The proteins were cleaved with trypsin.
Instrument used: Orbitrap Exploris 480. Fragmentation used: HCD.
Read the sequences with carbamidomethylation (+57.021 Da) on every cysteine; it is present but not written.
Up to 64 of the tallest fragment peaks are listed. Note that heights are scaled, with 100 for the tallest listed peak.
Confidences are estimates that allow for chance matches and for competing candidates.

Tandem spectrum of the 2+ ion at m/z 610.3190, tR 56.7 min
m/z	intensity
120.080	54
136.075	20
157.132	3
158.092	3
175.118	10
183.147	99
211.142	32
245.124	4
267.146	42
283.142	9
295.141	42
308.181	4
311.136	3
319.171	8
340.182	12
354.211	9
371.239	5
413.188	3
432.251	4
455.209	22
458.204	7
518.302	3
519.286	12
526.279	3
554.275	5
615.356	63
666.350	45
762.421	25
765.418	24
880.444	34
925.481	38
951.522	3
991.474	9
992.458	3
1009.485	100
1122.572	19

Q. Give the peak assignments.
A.
F immonium: 120.08
Y immonium: 136.08
y1-NH3: 158.09
y1: 175.12
int. FP: 245.12
a2: 267.15
int. FY-CO: 283.14
b2: 295.14
y5++: 308.18
int. FY: 311.14
y3-NH3: 354.21
y3: 371.24
b3: 458.20
y4: 518.30
y5: 615.36
y6: 762.42
y7: 925.48

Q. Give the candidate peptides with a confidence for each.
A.
1) FFYFPFPVR | firm

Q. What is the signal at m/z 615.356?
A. m/z 615.356 corresponds to y5, i.e. the last 5 residues (PFPVR), charge 1+.

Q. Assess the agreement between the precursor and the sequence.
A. m/z calculated: 610.3186. Resulting error: +0.7 ppm.

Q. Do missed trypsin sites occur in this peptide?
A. The peptide contains none.

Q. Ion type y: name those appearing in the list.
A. y1, y3, y4, y5, y6 and y7.